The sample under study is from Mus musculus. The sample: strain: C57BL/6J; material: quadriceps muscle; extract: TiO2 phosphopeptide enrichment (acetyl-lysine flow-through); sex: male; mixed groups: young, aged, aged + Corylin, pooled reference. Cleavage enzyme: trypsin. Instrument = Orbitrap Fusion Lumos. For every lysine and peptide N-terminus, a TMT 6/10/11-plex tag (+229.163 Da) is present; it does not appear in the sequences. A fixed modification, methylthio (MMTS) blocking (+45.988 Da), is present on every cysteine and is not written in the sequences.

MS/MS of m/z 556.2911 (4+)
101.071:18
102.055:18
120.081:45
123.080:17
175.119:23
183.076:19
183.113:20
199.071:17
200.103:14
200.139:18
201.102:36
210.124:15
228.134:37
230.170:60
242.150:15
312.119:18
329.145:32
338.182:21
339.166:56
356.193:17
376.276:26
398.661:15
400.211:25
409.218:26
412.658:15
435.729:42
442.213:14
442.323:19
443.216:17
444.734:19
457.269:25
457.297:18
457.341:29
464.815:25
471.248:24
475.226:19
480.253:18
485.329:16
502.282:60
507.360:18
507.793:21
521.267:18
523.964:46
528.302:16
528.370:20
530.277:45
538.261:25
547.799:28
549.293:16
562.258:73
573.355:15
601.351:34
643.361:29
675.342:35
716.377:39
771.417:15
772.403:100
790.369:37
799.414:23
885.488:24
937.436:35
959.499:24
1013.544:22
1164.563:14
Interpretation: GTGGVDTAAVGAVFDISNADR 90%
Modified residues: only the fixed ones | Chemical formula: C91[13C]4H153N26[15N]O34 | Monoisotopic mass: 2221.1178 Da | Mass error: +7.9 ppm | Share of listed intensity explained: 36% | From protein: Creatine kinase M-type (Ckm, P07310) | Location: 321-341 | Neutral mass: 2221.135 Da | Residues whose order the peaks leave open: G1-G4, T7-A9, G11-V13, N18-D20
Fragment matches: 120.08: Imm-F | 175.12: y1 | 228.13: internal-AVG | 230.17: whole tag | 242.15: internal-AAV | 329.15: internal-GGVD | 475.23: y4 | 502.28: b4 | 562.26: y5 | 573.36: a5 | 601.35: b5 | 675.34: y6 | 716.38: b6 | 790.37: y7 | 799.41: b7-H2O | 937.44: y8 | 959.50: b9 | 1164.56: y11